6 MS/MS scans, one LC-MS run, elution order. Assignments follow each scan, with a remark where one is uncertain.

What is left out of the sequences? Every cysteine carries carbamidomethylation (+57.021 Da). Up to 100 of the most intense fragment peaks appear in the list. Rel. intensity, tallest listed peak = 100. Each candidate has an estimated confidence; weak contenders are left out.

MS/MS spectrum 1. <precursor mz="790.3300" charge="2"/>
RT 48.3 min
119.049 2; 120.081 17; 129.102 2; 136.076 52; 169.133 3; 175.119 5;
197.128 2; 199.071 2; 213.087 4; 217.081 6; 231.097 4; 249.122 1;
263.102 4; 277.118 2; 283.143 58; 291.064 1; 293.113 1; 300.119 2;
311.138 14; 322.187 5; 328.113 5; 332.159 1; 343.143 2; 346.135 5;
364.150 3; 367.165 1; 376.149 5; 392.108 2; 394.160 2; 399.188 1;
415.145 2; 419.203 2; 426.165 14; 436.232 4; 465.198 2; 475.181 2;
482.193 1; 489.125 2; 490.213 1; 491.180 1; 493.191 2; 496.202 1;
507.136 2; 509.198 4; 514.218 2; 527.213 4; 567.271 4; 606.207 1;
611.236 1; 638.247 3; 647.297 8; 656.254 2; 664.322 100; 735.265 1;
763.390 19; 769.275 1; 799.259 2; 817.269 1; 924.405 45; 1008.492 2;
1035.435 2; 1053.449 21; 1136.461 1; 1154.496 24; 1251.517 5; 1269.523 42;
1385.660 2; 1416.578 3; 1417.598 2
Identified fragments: 175.12 -> y1, 322.19 -> y2, 924.41 -> y7, 1053.45 -> y8, 1154.50 -> y9, 1269.52 -> y10, 1416.58 -> y11, 311.14 -> b2, 426.17 -> b3, 527.21 -> b4, 656.25 -> b5, 419.20 -> y3-18, 1035.44 -> y8-18, 1251.52 -> y10-18, 509.20 -> b4-18, 638.25 -> b5-18, 283.14 -> a2, 169.13 -> internal VP-28, 197.13 -> internal VP, 199.07 -> internal DT-18, 213.09 -> internal TE-18, 217.08 -> internal DT, 231.10 -> internal TE, 263.10 -> internal FD, 364.15 -> internal FDT, 493.19 -> internal FDTE, 120.08 -> immonium F, 136.08 -> immonium Y
Best hit: YFDTECVPMN[Deamidated]FR 0.99
Modifications: deamidation on N10 | Cleavages seen: 7 of 11 | Protein match: Protein Z-dependent protease inhibitor (SERPINA10, Q9UK55) | Taxon: Homo sapiens

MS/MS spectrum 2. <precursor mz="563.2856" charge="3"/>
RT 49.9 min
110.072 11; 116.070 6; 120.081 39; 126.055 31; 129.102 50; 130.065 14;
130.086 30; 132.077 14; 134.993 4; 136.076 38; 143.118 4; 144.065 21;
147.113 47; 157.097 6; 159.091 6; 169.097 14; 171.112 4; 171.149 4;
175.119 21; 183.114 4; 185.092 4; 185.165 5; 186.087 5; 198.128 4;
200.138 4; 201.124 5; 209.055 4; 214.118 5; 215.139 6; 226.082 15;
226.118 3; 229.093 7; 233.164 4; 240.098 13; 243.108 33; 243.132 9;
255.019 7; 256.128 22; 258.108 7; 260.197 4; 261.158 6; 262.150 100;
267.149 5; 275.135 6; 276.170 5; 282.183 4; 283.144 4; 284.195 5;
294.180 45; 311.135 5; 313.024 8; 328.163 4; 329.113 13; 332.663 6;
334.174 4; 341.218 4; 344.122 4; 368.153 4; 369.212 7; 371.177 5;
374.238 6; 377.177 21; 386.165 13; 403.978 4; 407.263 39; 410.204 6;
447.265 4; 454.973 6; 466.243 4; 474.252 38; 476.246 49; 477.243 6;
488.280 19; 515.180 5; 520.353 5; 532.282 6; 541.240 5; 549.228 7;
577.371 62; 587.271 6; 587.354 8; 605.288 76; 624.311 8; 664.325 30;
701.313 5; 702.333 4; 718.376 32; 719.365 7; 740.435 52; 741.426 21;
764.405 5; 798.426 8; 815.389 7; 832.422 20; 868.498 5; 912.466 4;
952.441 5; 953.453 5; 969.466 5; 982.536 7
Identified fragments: 175.12 -> y1, 262.15 -> y2, 377.18 -> y3, 476.25 -> y4, 605.29 -> y5, 718.38 -> y6, 832.42 -> y7, 185.09 -> b2, 256.13 -> b3, 369.21 -> b4, 969.47 -> b9, 587.27 -> y5-18, 815.39 -> y7-17, 624.31 -> b6-18, 952.44 -> b9-17, 157.10 -> a2, 341.22 -> a4, 282.18 -> internal PAI, 328.16 -> internal VNN, 159.09 -> immonium W
Best hit: SPAISWVNNLEVDSR selected as M+1 0.90
Modifications: none | Cleavages seen: 10 of 14 | Protein match: UDP-glucose:glycoprotein glucosyltransferase 1 (UGGT1, Q9NYU2) | Taxon: Homo sapiens

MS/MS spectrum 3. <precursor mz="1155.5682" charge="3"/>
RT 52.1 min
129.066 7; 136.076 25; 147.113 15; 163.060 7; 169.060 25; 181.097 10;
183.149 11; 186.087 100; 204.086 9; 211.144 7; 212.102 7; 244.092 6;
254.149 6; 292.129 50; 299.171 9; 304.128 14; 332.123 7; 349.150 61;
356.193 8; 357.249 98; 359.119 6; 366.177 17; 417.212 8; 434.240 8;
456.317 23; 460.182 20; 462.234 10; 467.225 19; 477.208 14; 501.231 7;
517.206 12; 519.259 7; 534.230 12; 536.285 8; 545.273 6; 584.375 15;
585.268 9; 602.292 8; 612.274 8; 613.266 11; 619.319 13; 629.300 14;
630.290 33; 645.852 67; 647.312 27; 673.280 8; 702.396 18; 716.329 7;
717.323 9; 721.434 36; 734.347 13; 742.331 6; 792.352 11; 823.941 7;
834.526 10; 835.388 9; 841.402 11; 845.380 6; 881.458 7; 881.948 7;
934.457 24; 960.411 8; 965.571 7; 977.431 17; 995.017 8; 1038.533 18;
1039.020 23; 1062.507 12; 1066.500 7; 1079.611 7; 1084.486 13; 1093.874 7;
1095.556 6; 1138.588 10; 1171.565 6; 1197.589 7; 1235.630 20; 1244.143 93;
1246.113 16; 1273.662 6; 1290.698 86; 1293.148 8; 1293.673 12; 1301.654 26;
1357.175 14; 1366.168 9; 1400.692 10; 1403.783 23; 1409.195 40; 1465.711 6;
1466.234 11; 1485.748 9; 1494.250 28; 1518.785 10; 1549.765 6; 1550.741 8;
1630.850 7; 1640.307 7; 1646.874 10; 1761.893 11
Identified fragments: 147.11 -> y1, 357.25 -> y3, 456.32 -> y4, 584.38 -> y5, 721.43 -> y6, 834.53 -> y7, 1079.61 -> y9, 1290.70 -> y11, 645.85 -> y11^2, 1403.78 -> y12, 702.40 -> y12^2, 1646.87 -> y14, 823.94 -> y14^2, 1761.89 -> y15, 881.46 -> y15^2, 995.02 -> y17^2, 1038.53 -> y18^2, 1138.59 -> y20^2, 1244.14 -> y22^2, 1301.65 -> y23^2, 1409.20 -> y25^2, 1494.25 -> y27^2, 186.09 -> b2, 349.15 -> b3, 477.21 -> b4, 534.23 -> b5, 647.31 -> b6, 734.35 -> b7, 977.43 -> b9, 1273.66 -> y11-17, 1235.63 -> y22-17^2, 1293.15 -> y23-17^2, 1357.18 -> y24-17^2, 1400.69 -> y25-17^2, 1485.75 -> y27-17^2, 1549.77 -> y28-17^2, 169.06 -> b2-17, 332.12 -> b3-17, 460.18 -> b4-17, 517.21 -> b5-17, 629.30 -> b6-18, 630.29 -> b6-17, 716.33 -> b7-18, 717.32 -> b7-17, 845.38 -> b8-17, 960.41 -> b9-17, 619.32 -> a6, 183.15 -> internal LP-28, 211.14 -> internal LP, 212.10 -> internal PN, 244.09 -> internal QD, 292.13 -> internal QY, 299.17 -> internal QGL, 359.12 -> internal DQD, 462.23 -> internal YQGL, 136.08 -> immonium Y
Best hit: GQYQGLSQDPNSLSNLDQDLPNNMIHQVPIK selected as M+1 0.90
Modifications: none | Cleavages seen: 22 of 30 | Protein match: UDP-glucose:glycoprotein glucosyltransferase 1 (UGGT1, Q9NYU2) | Taxon: Homo sapiens

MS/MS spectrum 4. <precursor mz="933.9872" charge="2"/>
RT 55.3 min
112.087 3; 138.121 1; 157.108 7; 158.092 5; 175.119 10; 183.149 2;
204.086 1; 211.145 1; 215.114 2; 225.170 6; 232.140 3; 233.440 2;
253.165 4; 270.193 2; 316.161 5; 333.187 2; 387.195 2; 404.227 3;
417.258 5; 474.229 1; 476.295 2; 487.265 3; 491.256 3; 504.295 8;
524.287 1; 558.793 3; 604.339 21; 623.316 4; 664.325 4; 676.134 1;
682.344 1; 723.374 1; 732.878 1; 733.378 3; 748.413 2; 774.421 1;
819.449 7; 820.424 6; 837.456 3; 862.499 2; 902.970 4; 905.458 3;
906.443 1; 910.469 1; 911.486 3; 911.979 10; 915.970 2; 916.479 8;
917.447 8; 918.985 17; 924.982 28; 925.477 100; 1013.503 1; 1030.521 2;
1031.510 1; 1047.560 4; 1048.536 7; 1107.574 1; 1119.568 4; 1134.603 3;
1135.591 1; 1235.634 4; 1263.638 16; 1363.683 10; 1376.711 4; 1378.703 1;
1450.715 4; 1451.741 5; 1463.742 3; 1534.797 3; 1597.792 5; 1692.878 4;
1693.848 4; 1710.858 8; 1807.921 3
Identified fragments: 175.12 -> y1, 232.14 -> y2, 333.19 -> y3, 404.23 -> y4, 491.26 -> y5, 604.34 -> y6, 733.38 -> y7, 820.42 -> y8, 1048.54 -> y10, 1119.57 -> y11, 1363.68 -> y13, 682.34 -> y13^2, 1450.72 -> y14, 1597.79 -> y15, 1710.86 -> y16, 270.19 -> b2, 417.26 -> b3, 504.30 -> b4, 748.41 -> b6, 819.45 -> b7, 1047.56 -> b9, 524.29 -> b9^2, 1134.60 -> b10, 1263.64 -> b11, 1376.71 -> b12, 1463.74 -> b13, 1534.80 -> b14, 1692.88 -> b16, 157.11 -> y1-18, 158.09 -> y1-17, 215.11 -> y2-17, 316.16 -> y3-17, 387.20 -> y4-17, 474.23 -> y5-17, 1031.51 -> y10-17, 1693.85 -> y16-17, 253.17 -> b2-17, 487.27 -> b4-17, 916.48 -> b8-18, 917.45 -> b8-17, 1030.52 -> b9-17, 558.79 -> b10-18^2, 623.32 -> b11-18^2, 723.37 -> b13-18^2, 476.30 -> a4, 1235.63 -> a11, 924.98 -> prec-18^2, 925.48 -> prec-17^2, 112.09 -> immonium R-17
Best hit: RIFSPFADLSELSATGR 0.99
Modifications: none | Cleavages seen: 14 of 16 | Protein match: Protein Z-dependent protease inhibitor (SERPINA10, Q9UK55) | Taxon: Homo sapiens

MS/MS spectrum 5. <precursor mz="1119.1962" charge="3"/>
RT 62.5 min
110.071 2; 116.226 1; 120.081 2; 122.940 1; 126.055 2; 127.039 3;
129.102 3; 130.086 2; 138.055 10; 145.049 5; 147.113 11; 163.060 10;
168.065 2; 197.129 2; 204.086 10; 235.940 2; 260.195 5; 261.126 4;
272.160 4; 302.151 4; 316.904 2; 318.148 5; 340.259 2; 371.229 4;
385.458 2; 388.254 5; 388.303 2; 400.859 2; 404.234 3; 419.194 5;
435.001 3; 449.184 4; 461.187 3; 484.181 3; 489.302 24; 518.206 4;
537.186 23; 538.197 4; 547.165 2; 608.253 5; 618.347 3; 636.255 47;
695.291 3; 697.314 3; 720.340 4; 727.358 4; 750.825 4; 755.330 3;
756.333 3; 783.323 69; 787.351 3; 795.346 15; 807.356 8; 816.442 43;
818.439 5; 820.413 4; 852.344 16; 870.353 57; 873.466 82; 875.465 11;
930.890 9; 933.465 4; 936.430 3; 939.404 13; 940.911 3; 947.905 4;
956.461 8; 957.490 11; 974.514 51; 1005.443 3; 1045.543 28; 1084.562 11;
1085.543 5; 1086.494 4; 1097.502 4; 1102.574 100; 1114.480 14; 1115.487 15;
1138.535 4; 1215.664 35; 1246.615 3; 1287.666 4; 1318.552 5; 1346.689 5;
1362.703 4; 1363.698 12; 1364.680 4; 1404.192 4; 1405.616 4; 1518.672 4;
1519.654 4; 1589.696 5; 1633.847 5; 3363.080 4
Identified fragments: 147.11 -> y1, 260.20 -> y2, 388.25 -> y3, 489.30 -> y4, 618.35 -> y5, 816.44 -> y7, 873.47 -> y8, 974.51 -> y9, 1045.54 -> y10, 1102.57 -> y11, 1215.66 -> y12, 1346.69 -> y13, 1005.44 -> b19^2, 129.10 -> y1-18, 130.09 -> y1-17, 371.23 -> y3-17, 957.49 -> y9-17, 1084.56 -> y11-18, 1085.54 -> y11-17, 537.19 -> b5-18, 636.26 -> b6-18, 783.32 -> b7-18, 870.35 -> b8-18, 1114.48 -> b10-18, 1318.55 -> b12-18, 1518.67 -> b14-18, 1519.65 -> b14-17, 1589.70 -> b15-18, 795.35 -> b15-18^2, 272.16 -> internal SLA, 302.15 -> internal PFG, 419.19 -> internal M[Oxidation]SLA, 449.18 -> internal PFGM[Oxidation], 110.07 -> immonium H, 120.08 -> immonium F, 1115.49 -> b10-18 iso1
Best hit: HDGNMVFSPFGM[Oxidation]SLAMTGLMLGATGPTETQIK 0.65; else HDGNMVFSPFGMSLAMTGLM[Oxidation]LGATGPTETQIK 0.15; else HDGNMVFSPFGMSLAM[Oxidation]TGLMLGATGPTETQIK 0.10
Positional isomers that this scan does not fully resolve.
Protein match: Protein Z-dependent protease inhibitor (SERPINA10, Q9UK55) | Taxon: Homo sapiens

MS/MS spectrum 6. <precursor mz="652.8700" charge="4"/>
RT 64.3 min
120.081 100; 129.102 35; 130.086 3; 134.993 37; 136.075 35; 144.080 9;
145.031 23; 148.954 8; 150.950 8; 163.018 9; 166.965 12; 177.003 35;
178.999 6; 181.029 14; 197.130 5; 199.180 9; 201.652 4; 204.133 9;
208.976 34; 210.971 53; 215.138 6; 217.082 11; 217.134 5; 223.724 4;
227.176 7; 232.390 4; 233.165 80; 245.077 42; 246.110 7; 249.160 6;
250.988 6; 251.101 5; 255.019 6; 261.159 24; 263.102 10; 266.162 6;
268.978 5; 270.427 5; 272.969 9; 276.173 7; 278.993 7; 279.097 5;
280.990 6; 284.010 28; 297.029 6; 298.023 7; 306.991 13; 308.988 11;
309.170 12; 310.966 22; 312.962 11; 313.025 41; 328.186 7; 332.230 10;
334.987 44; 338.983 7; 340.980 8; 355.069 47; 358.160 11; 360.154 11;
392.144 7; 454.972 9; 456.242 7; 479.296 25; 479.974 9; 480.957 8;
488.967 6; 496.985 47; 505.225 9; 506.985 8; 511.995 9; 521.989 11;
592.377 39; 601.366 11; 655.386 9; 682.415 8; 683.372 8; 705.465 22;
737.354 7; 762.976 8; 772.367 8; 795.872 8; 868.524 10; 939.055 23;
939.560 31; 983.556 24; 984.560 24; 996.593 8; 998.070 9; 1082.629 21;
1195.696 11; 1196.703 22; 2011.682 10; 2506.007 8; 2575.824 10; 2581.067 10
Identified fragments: 204.13 -> y2, 332.23 -> y3, 479.30 -> y4, 592.38 -> y5, 705.47 -> y6, 868.52 -> y7, 983.56 -> y8, 1082.63 -> y9, 1195.70 -> y10, 939.06 -> y16^2, 261.16 -> b2, 505.23 -> b4, 129.10 -> y1-18, 130.09 -> y1-17, 233.17 -> a2, 328.19 -> internal LVD, 358.16 -> internal DEI, 392.14 -> internal FDE, 456.24 -> internal PETK, 682.42 -> internal PETKLI, 120.08 -> immonium F, 136.08 -> immonium Y, 939.56 -> y16^2 iso1, 984.56 -> y8 iso1
Best hit: LFDEINPETKLILVDYILFKGK 0.99
Modifications: none | Cleavages seen: 12 of 21 | Protein match: Protein Z-dependent protease inhibitor (SERPINA10, Q9UK55) | Taxon: Homo sapiens

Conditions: Sample: Homo sapiens. Proteins were proteolysed with trypsin. Which fragmentation method? HCD.